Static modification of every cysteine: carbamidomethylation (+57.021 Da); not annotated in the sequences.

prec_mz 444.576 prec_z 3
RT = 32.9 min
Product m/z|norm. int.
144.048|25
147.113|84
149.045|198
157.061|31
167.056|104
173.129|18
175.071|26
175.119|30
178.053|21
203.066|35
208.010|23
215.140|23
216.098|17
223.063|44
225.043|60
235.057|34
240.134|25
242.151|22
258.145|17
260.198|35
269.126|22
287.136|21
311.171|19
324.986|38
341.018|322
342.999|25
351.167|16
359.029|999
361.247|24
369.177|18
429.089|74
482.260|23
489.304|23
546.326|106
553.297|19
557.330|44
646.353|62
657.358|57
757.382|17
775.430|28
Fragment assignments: y1 +K (147.113); y2 +L (260.198); y3 +T (361.247); y5 +GA (489.304); y6 +G (546.326); b2 +EK (258.145); y7-NH3 (657.358); b2-H2O (240.134); b3-H2O (369.177); b4-H2O (482.260); b5-H2O (553.297)
Best candidate: EKELASQGGATLK
P(correct): 0.99
Mods: none
Formula: C56H98N16O21
Theoretical neutral mass: 1330.7092 Da
Explained intensity: 15%
Bond coverage: 6 of 12
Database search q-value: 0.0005
Source protein: Small VCP/p97-interacting protein (101744609, A0A8R2AML0)
Species: Bombyx mori
Measured neutral mass: 1330.706 Da
Residues the ladder does not order: E1-K2, E3-Q7, G9-A10

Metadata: Derived from Bombyx mori. Protein cleavage by trypsin. Run on Orbitrap Exploris 480, fragmented with HCD.